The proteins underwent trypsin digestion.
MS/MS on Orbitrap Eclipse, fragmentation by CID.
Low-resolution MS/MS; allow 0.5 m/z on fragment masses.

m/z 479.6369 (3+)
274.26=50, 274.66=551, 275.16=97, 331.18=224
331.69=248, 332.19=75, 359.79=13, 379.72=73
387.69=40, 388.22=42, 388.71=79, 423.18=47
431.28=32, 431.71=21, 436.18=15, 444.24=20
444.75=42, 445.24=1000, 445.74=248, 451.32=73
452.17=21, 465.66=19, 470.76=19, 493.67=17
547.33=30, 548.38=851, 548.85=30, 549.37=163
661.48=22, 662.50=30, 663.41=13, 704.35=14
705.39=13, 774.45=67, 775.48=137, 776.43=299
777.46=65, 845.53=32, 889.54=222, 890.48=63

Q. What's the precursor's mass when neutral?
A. 1435.889 Da [(m/z − 1.00728) × 3].

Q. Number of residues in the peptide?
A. Residues: 8.

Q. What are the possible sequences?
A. [+304.2071]-DLVSGLPK[+304.2071] - very likely; else [+304.2071]-TLDAALPK[+304.2071] - long shot
The evidence is split between these peptides.

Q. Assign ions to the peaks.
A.
b6++: 445.24
y2+: 548.38
y2++: 274.66
b5+: 776.43
y3++: 331.69
b6+: 889.54
b5++: 388.71
y1+: 451.32
b5-H2O++: 379.72
b5+ M+1: 777.46
b6+ M+1: 890.48
y3+: 661.48
y1+ M+1: 452.17

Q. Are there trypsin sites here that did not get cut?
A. No site was missed.

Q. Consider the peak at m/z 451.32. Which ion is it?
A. The annotation at m/z 451.32 is y1+, which stands for the last residue (K), charge 1+.

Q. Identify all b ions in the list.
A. b5 and b6.

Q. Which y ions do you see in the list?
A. y1, y2 and y3.